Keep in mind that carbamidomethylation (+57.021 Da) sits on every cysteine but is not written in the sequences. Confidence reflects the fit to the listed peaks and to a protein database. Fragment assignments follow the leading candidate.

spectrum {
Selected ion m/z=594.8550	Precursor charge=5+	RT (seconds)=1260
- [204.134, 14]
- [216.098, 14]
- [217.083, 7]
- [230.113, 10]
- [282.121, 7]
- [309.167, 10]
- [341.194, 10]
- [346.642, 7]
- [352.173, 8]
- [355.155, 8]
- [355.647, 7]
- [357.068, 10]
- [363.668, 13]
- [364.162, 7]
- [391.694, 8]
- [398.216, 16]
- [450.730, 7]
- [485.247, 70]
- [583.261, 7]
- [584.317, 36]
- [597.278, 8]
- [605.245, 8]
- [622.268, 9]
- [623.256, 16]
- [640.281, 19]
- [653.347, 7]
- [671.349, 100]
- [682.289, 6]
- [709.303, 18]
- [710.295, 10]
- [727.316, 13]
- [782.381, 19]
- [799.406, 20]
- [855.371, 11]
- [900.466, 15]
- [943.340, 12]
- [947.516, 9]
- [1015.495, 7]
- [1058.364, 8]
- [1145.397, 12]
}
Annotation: 204.134 -> y2 +GK; 341.194 -> y3 +H; 398.216 -> y4 +G; 485.247 -> y5 +S; 584.317 -> y6 +V; 671.349 -> y7 +S; 799.406 -> y8 +Q; 900.466 -> y9 +T; 450.730 -> y9++; 682.289 -> y20+++; 352.173 -> b3 +GHR[Deamidated]; 583.261 -> b6 +GSS; 640.281 -> b7 +G; 727.316 -> b8 +S; 364.162 -> b8++; 855.371 -> b9 +Q; 782.381 -> y8-NH3; 391.694 -> y8-NH3++; 622.268 -> b7-H2O; 623.256 -> b7-NH3; 709.303 -> b8-H2O; 710.295 -> b8-NH3; 355.155 -> b8-H2O++; 355.647 -> b8-NH3++; 216.098 -> SQ internal; 217.083 -> SE internal; 230.113 -> TQ internal; 282.121 -> GHS internal
Best candidate: GHR[Deamidated]GSSGSQASDSEGHSENSDTQSVSGHGK (0.90)
Bond coverage: 14 of 29
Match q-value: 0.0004
Protein's organism: Homo sapiens
Order not fixed by the main ion series: G1-R3, G4-S6, S11-D21, G29-K30

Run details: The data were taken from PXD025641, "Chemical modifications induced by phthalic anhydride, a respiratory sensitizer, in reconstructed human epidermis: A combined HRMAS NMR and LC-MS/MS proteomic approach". Organism of origin: Homo sapiens. The sample: material: reconstructed human epidermis; treatment: phthalic anhydride (13C). Digestion was done with trypsin. Measurements were performed with Q Exactive HF as the instrument.